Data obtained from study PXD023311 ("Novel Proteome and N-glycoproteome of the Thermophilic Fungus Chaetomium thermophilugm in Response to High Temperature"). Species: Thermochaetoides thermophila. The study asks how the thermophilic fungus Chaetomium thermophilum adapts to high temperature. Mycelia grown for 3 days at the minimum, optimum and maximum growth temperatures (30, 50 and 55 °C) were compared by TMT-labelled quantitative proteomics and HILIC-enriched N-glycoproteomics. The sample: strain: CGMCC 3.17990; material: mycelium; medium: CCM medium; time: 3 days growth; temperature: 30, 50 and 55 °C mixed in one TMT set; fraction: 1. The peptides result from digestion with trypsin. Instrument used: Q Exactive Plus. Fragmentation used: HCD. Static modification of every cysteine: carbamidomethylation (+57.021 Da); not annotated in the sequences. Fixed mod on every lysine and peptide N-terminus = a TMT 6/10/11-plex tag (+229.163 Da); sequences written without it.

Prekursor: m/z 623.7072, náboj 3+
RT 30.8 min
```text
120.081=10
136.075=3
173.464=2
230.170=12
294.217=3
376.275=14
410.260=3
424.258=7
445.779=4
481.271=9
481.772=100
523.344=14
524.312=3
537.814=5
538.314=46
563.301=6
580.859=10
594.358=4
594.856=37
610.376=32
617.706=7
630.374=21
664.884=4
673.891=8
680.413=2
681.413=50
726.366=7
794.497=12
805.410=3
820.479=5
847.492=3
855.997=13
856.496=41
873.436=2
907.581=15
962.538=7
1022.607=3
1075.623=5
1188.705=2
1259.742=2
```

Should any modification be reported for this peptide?
The answer is no.

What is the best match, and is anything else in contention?
KMEDLIASFK
Match probability: 0.99

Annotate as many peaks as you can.
imm(F) 120.081 | tag ion 230.170 | b1^2 294.217 | y1 376.275 | b3^2 424.258 | y6-17^2 445.779 | b4^2 481.772 | y2 523.344 | b5^2 538.314 | b6^2 594.856 | y3 610.376 | precursor-18^3 617.706 | b7^2 630.374 | b8-18^2 664.884 | b8^2 673.891 | y4 681.413 | y5 794.497 | y6 907.581 | b4 962.538 | y7 1022.607 | b5 1075.623 | b6 1188.705 | b7 1259.742